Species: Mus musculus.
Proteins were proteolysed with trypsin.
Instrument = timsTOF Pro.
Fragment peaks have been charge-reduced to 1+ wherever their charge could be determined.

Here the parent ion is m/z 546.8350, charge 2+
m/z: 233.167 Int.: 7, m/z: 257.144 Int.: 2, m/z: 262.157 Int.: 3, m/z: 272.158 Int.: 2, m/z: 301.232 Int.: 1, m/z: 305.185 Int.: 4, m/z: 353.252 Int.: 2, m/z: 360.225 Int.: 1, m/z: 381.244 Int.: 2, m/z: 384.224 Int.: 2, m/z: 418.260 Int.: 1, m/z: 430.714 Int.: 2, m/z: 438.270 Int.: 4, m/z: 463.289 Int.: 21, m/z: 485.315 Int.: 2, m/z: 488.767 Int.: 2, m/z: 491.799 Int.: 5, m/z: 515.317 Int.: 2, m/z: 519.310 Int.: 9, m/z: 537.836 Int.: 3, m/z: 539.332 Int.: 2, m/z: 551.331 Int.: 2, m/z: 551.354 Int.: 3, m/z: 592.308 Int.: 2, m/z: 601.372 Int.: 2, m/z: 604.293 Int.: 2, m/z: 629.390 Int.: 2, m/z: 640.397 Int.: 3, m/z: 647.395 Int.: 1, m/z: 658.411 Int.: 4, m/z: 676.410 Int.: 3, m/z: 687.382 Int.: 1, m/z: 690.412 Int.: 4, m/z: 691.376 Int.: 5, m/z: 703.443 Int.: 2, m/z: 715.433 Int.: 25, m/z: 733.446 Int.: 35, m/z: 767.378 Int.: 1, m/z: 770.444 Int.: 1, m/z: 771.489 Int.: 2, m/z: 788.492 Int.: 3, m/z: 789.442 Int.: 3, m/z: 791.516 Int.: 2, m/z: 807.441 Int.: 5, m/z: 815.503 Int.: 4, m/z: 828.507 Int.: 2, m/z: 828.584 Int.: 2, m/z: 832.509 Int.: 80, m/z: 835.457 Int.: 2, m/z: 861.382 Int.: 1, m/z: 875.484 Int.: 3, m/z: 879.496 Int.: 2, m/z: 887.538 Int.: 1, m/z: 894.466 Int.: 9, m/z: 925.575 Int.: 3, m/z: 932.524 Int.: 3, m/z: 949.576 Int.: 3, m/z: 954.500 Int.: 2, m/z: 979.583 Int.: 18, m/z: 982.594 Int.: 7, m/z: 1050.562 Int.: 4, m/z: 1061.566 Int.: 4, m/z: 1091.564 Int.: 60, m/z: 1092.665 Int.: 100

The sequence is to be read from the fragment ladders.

At charge 2+, a precursor m/z of 546.8350 gives a neutral mass of 1091.655 Da.

y ladder, read from the C-terminal end, beginning with water plus a proton (19.018):
y? 305.185: +286.167 = a stretch of undetermined residues
y? 418.260: +113.075 = L/I
y? 519.310: +101.050 = T
y? 733.446: +214.136 = a gap that fits L/I + T (order open)
y? 832.509: +99.063 = V
y? 979.583: +147.074 = F
Last y -> MH+ (whole peptide): 113.08 = L/I

The b-ion series, read from the N-terminus, with a start of 1.007 (one proton):
b? 360.225: +359.218 = a stretch of undetermined residues
b? 788.492: +428.267 = a stretch of undetermined residues
Remaining mass between the last b ion and MH+ - H2O: 286.16 = a stretch of undetermined residues

Result: LFV{214.136}TL{286.167}, incomplete where a mass is shown. Any L could be I.

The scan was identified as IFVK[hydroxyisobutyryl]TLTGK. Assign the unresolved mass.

K[hydroxyisobutyryl] weighs 214.132, for the gap of 214.136.
TGK weighs 286.164, for the gap of 286.167.
Calculated mass 1091.659 Da; observed 1091.655 Da.

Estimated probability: 0.90
Peak annotations:
305.185: y_3+
418.260: y_4+
519.310: y_5+
733.446: y_6+
832.509: y_7+
979.583: y_8+
360.225: b_3+
788.492: b_6+
715.433: y_6-H2O+
815.503: y_7-NH3+
233.167: a_2+
537.836: p-H2O++
1092.665: p+
272.158: int. LTG